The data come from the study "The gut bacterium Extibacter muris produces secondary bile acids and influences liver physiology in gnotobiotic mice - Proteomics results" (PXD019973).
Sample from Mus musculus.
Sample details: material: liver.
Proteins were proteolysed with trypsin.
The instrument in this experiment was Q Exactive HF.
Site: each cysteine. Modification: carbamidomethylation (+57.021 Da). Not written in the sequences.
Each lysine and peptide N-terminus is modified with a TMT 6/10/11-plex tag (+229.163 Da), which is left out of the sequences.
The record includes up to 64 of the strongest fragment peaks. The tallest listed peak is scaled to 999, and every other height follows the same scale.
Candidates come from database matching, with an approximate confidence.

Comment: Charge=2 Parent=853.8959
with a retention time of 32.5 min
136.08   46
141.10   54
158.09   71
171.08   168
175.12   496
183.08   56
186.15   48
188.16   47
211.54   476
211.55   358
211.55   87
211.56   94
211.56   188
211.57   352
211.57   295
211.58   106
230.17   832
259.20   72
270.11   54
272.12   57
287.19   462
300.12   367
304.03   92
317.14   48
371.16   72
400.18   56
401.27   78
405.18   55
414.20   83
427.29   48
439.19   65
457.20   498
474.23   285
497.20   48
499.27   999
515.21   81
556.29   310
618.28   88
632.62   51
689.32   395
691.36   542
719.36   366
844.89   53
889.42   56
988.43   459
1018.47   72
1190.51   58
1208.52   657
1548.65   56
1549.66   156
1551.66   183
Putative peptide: GPDGYP(ox)GEAGSP(ox)GER
Estimated confidence: fair, 75%
Neutral mass: 1705.777 Da
Labelled peaks: {"136.08": "imm(Y)", "158.09": "y1-NH3", "171.08": "int. P(ox)G", "175.12": "y1", "230.17": "intact tag", "259.20": "a1", "270.11": "int. PDG", "287.19": "b1", "300.12": "int. P(ox)GE", "371.16": "int. P(ox)GEA", "457.20": "y4-NH3", "474.23": "y4", "499.27": "b3", "515.21": "int. P(ox)GEAGS", "556.29": "b4", "618.28": "y6", "689.32": "y7", "691.36": "a5", "719.36": "b5", "844.89": "prec-H2O(2+)", "889.42": "b7", "988.43": "y10", "1018.47": "b8", "1190.51": "y12-H2O", "1208.52": "y12"}